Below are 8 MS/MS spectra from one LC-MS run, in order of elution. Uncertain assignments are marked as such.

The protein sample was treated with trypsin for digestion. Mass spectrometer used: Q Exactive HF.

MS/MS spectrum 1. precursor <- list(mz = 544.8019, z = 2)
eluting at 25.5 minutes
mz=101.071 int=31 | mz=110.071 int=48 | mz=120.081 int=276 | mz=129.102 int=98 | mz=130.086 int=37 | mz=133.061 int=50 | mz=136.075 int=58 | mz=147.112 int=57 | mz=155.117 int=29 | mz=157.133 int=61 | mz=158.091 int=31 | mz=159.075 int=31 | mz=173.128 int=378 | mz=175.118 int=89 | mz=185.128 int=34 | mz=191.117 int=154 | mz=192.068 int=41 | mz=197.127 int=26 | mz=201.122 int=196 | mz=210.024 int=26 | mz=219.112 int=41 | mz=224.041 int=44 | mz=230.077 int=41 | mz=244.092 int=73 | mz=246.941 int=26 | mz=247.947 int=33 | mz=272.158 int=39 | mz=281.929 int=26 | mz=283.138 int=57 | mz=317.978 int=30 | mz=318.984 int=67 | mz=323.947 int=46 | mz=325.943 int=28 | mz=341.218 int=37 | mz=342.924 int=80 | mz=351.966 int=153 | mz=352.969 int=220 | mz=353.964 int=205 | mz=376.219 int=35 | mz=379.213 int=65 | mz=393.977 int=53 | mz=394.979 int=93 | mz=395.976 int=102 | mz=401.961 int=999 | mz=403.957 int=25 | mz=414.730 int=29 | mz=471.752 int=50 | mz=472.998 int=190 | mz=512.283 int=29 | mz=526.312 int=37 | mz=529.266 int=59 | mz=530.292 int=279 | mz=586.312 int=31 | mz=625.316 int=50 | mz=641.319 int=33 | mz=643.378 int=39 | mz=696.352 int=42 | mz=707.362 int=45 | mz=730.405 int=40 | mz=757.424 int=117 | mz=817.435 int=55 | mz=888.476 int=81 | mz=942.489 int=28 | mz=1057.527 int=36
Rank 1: SIGTGGIQDLK (very weak, 35%)
Fragment annotation:
| m/z | ion |
|---|---|
| 173.128 | a2 |
| 201.122 | b2 |
| 129.102 | y1-18 |
| 888.476 | y9 |
| 147.112 | y1 |
| 730.405 | y7 |
| 130.086 | y1-17 |
| 101.071 | immonium Q |
| 586.312 | b7 |
| 942.489 | b10 |

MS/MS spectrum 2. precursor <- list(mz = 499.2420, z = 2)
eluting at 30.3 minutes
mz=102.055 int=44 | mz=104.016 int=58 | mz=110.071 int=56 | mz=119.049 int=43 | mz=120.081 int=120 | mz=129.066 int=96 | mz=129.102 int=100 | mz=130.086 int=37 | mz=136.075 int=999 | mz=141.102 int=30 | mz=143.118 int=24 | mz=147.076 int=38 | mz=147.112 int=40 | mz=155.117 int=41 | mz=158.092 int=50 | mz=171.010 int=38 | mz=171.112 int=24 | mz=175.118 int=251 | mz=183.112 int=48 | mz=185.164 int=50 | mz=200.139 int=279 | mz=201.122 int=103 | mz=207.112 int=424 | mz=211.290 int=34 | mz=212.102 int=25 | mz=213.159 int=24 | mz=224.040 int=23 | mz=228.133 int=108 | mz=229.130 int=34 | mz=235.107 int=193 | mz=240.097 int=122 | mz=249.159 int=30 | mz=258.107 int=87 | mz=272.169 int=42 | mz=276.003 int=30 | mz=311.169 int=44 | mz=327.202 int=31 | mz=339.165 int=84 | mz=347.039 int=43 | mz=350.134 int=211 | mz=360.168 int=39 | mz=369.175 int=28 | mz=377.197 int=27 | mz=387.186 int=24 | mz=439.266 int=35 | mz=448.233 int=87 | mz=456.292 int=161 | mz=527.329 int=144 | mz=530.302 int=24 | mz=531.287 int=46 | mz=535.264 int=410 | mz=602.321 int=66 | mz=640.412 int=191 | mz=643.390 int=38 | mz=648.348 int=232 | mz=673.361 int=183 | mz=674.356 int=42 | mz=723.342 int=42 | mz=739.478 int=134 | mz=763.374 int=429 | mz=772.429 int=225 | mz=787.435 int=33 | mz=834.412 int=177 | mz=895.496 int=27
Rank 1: YADVIC[+71.0371]SR (weak, 45%)
Fragment annotation:
| m/z | ion |
|---|---|
| 136.075 | immonium Y |
| 763.374 | y6 |
| 207.112 | a2 |
| 175.118 | y1 |
| 648.348 | y5 |
| 350.134 | b3 |
| 235.107 | b2 |
| 834.412 | y7 |
| 158.092 | y1-17 |
| 185.164 | int. VI-28 |
| 213.159 | int. VI |

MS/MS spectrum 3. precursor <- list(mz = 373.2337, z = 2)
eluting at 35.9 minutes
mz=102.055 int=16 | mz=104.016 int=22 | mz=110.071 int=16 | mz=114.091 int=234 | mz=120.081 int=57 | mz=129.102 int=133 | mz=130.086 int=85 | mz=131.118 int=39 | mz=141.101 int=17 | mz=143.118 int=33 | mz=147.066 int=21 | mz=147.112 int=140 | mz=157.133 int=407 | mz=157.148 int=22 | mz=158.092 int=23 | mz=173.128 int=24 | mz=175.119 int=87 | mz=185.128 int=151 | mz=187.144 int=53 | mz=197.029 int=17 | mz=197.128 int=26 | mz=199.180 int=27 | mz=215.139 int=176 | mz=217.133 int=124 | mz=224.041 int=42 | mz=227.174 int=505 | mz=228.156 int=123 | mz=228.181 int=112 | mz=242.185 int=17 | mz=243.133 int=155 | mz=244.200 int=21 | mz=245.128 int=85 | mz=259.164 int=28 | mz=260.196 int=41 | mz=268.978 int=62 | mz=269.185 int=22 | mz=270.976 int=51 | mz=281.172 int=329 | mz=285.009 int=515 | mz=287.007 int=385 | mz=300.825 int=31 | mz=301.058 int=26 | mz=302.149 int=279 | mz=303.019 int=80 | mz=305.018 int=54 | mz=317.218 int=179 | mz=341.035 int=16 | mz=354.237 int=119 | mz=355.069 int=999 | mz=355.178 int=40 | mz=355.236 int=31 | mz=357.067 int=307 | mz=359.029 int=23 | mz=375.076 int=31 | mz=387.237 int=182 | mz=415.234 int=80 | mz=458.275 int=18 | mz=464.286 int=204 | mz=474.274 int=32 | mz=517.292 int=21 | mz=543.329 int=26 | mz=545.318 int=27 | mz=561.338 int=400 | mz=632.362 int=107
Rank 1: LAPFGIK (strong, 85%)
Error: -0.8 ppm | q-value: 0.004
Fragment annotation:
| m/z | ion |
|---|---|
| 157.133 | a2 |
| 561.338 | y5 |
| 281.172 | y5(2+) |
| 302.149 | int. PFG |
| 464.286 | y4 |
| 317.218 | y3 |
| 185.128 | b2 |
| 147.112 | y1 |
| 129.102 | y1-18 |
| 130.086 | y1-17 |
| 415.234 | int. PFGI |
| 120.081 | immonium F |
| 260.196 | y2 |
| 242.185 | y2-18 |

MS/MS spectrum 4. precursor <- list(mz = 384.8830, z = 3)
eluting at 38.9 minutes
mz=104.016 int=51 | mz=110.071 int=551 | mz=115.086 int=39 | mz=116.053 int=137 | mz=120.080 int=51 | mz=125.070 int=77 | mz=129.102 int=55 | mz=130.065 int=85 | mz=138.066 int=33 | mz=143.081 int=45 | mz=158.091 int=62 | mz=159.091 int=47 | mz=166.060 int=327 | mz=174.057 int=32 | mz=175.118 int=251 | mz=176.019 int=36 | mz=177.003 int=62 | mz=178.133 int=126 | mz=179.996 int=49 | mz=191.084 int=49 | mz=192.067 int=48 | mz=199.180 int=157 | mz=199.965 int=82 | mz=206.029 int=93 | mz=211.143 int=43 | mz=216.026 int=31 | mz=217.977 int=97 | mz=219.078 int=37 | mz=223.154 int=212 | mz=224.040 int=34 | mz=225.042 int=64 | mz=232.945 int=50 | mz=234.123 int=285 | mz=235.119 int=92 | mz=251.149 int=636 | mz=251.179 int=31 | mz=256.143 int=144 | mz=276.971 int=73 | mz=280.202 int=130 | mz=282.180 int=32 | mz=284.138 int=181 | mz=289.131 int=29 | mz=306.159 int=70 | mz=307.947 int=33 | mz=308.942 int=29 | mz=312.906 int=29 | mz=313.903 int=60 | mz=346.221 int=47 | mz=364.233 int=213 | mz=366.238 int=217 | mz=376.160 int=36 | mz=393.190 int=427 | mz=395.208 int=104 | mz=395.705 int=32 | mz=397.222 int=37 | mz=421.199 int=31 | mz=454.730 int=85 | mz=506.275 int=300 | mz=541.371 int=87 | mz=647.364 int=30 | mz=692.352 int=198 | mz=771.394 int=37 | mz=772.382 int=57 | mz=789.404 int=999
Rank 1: ILHPWLSMR (strong, 90%); or IHLPWLSMR (very weak, 10%)
Two adjacent residues could be the other way round.
Error: -0.2 ppm | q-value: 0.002
Fragment annotation for the leading candidate:
| m/z | ion |
|---|---|
| 789.404 | y6 |
| 251.149 | int. LH |
| 110.071 | immonium H |
| 393.190 | y3 |
| 506.275 | y4 |
| 175.118 | y1 |
| 364.233 | b3 |
| 223.154 | int. LH-28 |
| 692.352 | y5 |
| 284.138 | int. PW |
| 199.180 | a2 |
| 256.143 | int. PW-28 |
| 395.208 | y6(2+) |
| 235.119 | int. HP |
| 454.730 | y7-18(2+) |
| 306.159 | y2 |
| 158.091 | y1-17 |
| 772.382 | y6-17 |
| 191.084 | int. SM-28 |
| 346.221 | b3-18 |
| 159.091 | immonium W |
| 397.222 | int. PWL |
| 219.078 | int. SM |
| 771.394 | y6-18 |
| 376.160 | y3-17 |
| 421.199 | int. HPW |
| 647.364 | b5 |
| 289.131 | y2-17 |

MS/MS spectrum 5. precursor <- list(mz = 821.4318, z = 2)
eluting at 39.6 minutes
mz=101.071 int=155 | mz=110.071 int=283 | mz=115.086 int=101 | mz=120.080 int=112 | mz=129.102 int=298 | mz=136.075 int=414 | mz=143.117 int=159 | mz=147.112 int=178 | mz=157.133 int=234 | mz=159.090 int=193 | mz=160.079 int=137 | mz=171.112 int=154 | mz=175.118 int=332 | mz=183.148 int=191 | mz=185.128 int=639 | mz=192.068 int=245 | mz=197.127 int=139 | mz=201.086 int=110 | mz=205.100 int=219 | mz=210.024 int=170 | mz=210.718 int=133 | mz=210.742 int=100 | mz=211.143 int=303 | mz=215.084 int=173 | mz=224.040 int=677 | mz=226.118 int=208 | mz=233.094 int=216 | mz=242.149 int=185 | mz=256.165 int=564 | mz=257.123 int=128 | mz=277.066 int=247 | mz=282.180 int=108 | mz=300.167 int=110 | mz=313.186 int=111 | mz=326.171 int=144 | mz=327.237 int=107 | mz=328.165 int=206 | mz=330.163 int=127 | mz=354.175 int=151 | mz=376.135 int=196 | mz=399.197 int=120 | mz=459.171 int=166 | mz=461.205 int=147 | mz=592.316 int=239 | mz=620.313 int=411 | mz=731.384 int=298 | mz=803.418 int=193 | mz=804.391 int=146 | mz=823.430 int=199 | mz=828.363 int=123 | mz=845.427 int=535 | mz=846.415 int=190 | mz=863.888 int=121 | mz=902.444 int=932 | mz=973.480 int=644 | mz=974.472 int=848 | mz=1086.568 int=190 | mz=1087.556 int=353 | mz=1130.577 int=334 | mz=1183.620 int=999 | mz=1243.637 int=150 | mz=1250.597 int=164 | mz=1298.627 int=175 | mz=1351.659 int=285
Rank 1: GAQAAIGDLSDVQQIR (weak, 50%)
Fragment annotation:
| m/z | ion |
|---|---|
| 1130.577 | y10 |
| 175.118 | y1 |
| 101.071 | a2 |
| 257.123 | b3 |
| 399.197 | b5 |

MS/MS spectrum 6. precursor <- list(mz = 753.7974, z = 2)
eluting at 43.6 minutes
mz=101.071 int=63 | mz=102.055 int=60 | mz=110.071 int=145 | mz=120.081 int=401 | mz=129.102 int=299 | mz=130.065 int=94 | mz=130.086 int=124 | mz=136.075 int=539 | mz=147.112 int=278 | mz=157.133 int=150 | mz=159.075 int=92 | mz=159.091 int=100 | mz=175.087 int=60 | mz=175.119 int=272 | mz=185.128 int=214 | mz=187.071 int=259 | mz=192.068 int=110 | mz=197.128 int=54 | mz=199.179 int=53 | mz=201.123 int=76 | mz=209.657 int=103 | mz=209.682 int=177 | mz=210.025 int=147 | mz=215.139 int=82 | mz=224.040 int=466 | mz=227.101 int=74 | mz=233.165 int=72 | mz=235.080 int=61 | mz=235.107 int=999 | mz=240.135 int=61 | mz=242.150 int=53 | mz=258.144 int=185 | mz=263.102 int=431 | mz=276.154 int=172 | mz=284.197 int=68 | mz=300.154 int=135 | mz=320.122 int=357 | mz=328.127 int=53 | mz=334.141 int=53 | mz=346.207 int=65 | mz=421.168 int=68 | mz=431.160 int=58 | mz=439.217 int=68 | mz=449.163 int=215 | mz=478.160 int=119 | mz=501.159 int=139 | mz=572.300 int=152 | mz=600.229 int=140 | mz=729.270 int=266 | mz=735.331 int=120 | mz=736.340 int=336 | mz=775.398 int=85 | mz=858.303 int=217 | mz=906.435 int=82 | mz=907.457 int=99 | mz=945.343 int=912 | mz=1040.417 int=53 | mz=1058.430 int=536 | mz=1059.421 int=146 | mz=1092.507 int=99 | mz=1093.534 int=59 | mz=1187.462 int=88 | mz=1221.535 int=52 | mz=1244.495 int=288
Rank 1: no peptide assigned

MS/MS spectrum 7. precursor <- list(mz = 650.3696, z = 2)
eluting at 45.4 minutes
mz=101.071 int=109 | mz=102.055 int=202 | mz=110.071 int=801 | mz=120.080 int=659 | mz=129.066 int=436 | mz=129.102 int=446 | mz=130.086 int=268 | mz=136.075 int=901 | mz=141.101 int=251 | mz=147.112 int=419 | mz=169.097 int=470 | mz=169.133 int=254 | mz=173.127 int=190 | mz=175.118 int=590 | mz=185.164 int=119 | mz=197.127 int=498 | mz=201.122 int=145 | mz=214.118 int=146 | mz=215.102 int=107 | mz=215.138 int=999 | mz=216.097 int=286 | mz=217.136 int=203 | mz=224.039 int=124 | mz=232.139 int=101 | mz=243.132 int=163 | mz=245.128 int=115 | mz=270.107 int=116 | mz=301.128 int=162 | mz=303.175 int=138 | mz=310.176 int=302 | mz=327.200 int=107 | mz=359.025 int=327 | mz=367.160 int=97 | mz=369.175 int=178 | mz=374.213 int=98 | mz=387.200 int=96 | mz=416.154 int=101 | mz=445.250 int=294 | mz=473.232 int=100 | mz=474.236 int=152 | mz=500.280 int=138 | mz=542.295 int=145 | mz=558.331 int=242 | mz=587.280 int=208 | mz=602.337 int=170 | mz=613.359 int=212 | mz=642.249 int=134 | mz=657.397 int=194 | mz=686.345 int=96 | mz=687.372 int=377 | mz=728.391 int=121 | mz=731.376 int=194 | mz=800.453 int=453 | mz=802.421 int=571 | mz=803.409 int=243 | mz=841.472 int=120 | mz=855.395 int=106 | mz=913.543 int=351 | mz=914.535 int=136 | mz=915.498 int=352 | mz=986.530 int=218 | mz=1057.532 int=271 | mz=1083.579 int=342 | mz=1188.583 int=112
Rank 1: EASVILNEVIGR (moderate, 70%)
Fragment annotation:
| m/z | ion |
|---|---|
| 175.118 | y1 |
| 800.453 | y7 |
| 687.372 | y6 |
| 913.543 | y8 |
| 613.359 | b6 |
| 102.055 | a1 |
| 369.175 | b4-18 |
| 500.280 | b5 |
| 270.107 | b3-18 |
| 232.139 | y2 |
Probable second peptide in the scan: TNPAIAEWLQR (2+), giving b2 216.097, y2 303.175, y4 602.337, y5 731.376, y6 802.421, y7 915.498

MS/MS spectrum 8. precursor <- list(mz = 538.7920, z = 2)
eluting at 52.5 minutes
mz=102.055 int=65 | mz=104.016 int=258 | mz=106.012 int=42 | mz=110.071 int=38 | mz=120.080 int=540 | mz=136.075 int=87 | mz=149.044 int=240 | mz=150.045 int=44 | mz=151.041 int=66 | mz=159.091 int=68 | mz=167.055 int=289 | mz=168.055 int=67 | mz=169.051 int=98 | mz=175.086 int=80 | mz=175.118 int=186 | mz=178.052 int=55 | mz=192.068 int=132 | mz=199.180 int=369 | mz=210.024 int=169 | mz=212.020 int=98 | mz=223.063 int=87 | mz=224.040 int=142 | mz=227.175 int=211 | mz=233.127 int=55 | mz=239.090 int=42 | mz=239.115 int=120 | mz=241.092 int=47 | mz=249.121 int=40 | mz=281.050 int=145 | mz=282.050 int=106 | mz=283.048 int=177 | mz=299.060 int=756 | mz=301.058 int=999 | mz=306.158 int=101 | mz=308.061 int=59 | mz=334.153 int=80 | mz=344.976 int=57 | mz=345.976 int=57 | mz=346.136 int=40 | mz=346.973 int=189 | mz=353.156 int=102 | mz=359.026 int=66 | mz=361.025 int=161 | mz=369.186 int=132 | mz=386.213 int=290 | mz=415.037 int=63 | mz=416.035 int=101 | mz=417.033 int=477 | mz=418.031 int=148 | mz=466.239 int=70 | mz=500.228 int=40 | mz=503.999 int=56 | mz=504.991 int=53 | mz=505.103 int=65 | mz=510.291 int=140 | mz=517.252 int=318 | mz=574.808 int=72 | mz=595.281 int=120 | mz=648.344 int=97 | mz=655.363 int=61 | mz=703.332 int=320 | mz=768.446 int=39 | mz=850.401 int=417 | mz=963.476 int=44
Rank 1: LLFWMPNR (strong, 90%)
Error: +5.3 ppm | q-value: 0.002
Fragment annotation:
| m/z | ion |
|---|---|
| 120.080 | immonium F |
| 850.401 | y6 |
| 199.180 | a2 |
| 703.332 | y5 |
| 517.252 | y4 |
| 386.213 | y3 |
| 227.175 | b2 |
| 175.118 | y1 |
| 369.186 | y3-17 |
| 159.091 | immonium W |
| 963.476 | y7 |
| 500.228 | y4-17 |